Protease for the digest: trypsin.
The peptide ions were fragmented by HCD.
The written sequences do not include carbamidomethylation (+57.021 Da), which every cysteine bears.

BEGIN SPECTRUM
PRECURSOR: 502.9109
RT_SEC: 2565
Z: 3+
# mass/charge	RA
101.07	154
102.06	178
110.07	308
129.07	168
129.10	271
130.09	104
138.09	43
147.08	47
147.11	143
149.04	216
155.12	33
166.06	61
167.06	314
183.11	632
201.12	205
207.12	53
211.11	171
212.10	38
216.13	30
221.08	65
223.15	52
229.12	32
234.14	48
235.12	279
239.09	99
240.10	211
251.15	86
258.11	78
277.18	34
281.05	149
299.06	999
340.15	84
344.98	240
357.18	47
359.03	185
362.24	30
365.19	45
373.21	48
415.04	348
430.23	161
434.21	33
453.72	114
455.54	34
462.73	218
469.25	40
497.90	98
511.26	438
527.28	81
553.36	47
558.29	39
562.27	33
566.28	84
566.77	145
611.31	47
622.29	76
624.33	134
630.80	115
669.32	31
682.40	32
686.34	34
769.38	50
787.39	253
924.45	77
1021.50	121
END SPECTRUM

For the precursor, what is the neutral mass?
The expression (m/z − 1.00728) × 3 evaluates to 1505.711 Da.

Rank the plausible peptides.
EVEQPHTQQGPEK
Certainty: 99%
Also possible: none close

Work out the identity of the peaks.
101.07 = Q immonium; 102.06 = a1; 110.07 = H immonium; 129.10 = y1-H2O; 130.09 = y1-NH3; 147.11 = y1; 201.12 = a2; 211.11 = b2-H2O; 229.12 = b2; 340.15 = b3-H2O; 357.18 = VEQ internal; 373.21 = y3; 430.23 = y4; 453.72 = y8-H2O^2+; 462.73 = y8^2+; 511.26 = y9^2+; 558.29 = y5; 566.28 = y10-H2O^2+; 566.77 = y10-NH3^2+; 630.80 = y11-H2O^2+; 669.32 = y6-NH3; 769.38 = y7-H2O; 787.39 = y7; 924.45 = y8; 1021.50 = y9

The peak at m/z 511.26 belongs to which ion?
The peak at m/z 511.26 is y9^2+: the last 9 residues (PHTQQGPEK), charge 2+.

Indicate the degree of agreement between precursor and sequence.
Theoretical m/z = 502.9110, thus error = -0.1 ppm.

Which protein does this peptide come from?
Leucine-rich repeat-containing protein 37A (LRRC37A, A6NMS7), residues 1213 to 1225; it is shared, with other genes numbering 1.

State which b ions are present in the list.
b2.